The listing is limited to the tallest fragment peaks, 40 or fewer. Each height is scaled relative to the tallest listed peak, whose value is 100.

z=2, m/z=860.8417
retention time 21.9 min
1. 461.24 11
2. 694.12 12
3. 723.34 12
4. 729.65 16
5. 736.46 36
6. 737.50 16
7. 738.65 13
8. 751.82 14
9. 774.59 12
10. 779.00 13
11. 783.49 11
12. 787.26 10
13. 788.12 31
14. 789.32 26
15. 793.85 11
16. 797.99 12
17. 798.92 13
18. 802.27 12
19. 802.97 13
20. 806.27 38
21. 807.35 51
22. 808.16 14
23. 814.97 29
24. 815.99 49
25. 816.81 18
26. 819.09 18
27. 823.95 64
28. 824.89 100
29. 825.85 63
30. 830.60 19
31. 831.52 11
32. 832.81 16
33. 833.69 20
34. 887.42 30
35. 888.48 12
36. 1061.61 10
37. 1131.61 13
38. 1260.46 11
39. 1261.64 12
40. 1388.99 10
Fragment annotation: y5 = 461.24; b8-H3PO4 = 736.46; b8-H3PO4 M+1 = 737.50; y9 = 887.42; y9 M+1 = 888.48; b11 = 1131.61; b12 = 1260.46
Sequence: PPAENSS[Phospho]APEAEQGGAE
Match probability: 45%
Other possibilities: PPAENS[Phospho]SAPEAEQGGAE - 45%
Protein match: Y-box-binding protein 1 (YBX1, P67809)
Protein's organism: Homo sapiens
Observed mass: 1719.669 Da

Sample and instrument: The sample was prepared from Homo sapiens. Recorded for this sample: strain: HEK293 SHP2 knockout; material: cells; genotype: SHP2 C459S/D425A substrate-trapping mutant; treatment: EGF. Digest: trypsin. These are CID spectra acquired on LTQ Orbitrap Velos. Fragment m/z values are accurate only to about 0.5.